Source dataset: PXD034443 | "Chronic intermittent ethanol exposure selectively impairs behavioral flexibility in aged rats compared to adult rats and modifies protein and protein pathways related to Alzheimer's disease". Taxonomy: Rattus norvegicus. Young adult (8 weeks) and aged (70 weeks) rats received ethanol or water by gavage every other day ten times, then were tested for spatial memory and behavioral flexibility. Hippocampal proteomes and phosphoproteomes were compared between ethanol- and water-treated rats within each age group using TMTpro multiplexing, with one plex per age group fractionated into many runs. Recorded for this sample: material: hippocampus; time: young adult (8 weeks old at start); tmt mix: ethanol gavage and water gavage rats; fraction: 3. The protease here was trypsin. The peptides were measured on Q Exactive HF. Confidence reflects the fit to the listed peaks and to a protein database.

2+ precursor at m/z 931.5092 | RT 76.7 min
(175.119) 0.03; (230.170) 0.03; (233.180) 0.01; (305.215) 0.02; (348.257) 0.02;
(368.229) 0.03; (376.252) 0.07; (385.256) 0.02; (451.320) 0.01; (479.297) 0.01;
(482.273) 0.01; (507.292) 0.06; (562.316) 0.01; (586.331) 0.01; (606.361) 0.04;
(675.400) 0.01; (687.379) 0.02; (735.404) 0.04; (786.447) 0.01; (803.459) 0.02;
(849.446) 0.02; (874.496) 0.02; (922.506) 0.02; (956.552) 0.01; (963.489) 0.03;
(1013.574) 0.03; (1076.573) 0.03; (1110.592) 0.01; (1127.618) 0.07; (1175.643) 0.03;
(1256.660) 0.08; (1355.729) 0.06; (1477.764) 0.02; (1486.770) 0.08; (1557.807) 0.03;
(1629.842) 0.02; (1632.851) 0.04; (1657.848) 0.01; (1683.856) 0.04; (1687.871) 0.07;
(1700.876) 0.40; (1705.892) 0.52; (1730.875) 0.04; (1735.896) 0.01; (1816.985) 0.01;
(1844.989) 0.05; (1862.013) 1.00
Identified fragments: 175.119 y1; 305.215 whole tag; 348.257 a1; 368.229 y3-NH3; 376.252 b1; 385.256 y3; 479.297 a2; 482.273 y4-NH3; 507.292 b2; 586.331 y5; 606.361 b3; 687.379 y6; 735.404 b4; 786.447 y7; 849.446 b5; 922.506 prec-H2O++; 956.552 y9; 963.489 b7; 1013.574 y10; 1076.573 b8; 1110.592 y11-NH3; 1127.618 y11; 1175.643 b9; 1256.660 y12; 1355.729 y13; 1477.764 b12; 1486.770 y14; 1862.013 prec
Best hit: [TMTpro]-AMVENGGLVTSNPLR 0.99
PTMs: a TMTpro tag on the N-terminus; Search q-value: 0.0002; Taxon: Rattus norvegicus; Measured neutral mass: 1861.004 Da; Order taken from the database: S11-N12, P13-L14